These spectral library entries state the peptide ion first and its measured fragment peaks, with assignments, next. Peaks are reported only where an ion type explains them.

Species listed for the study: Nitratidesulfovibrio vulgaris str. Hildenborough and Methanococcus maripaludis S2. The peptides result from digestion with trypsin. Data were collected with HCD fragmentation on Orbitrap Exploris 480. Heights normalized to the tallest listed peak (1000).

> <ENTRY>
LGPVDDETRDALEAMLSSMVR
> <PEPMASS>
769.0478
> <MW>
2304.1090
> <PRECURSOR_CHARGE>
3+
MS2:
104.053 65 "imm M"
127.087 63 "int(GP-CO)"
155.082 72 "int(GP)"
169.134 288 "int(PV-CO)"
171.113 58 "b(2)"
175.120 79 "y(1)"
197.129 90 "int(PV)"
268.166 54 "b(3)"
312.157 54 "int(PVD)"
492.262 161 "y(4)"
579.295 596 "y(5)"
585.276 116 "b(11)++"
692.379 493 "y(6)"
706.341 173 "b(13)++"
712.345 158 "y(19)+++"
741.860 120 "b(14)++"
790.402 117 "y(14)++"
823.420 313 "y(7)"
854.927 134 "y(15)++"
894.458 354 "y(8)"
912.439 298 "y(16)++"
969.953 1000 "y(17)++"
1019.489 347 "y(18)++"
1023.501 213 "y(9)"
1068.021 220 "y(19)++"
1096.531 440 "y(20)++"
1169.552 90 "b(11)"
ID confidence: very strong

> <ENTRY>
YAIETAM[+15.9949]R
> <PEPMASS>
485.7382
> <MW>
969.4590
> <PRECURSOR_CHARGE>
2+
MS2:
136.076 1000 "imm Y"
175.119 499 "y(1)"
207.113 758 "a(2)"
215.139 137 "int(IE-CO)"
235.108 596 "b(2)"
243.134 102 "int(IE)"
393.192 86 "y(3)"
430.242 234 "y(4)-CH4SO"
494.240 486 "y(4)"
559.285 508 "y(5)-CH4SO"
605.272 113 "y(5)-H2O"
623.283 739 "y(5)"
672.369 620 "y(6)-CH4SO"
736.368 640 "y(6)"
743.407 326 "y(7)-CH4SO"
807.405 309 "y(7)"
ID confidence: very strong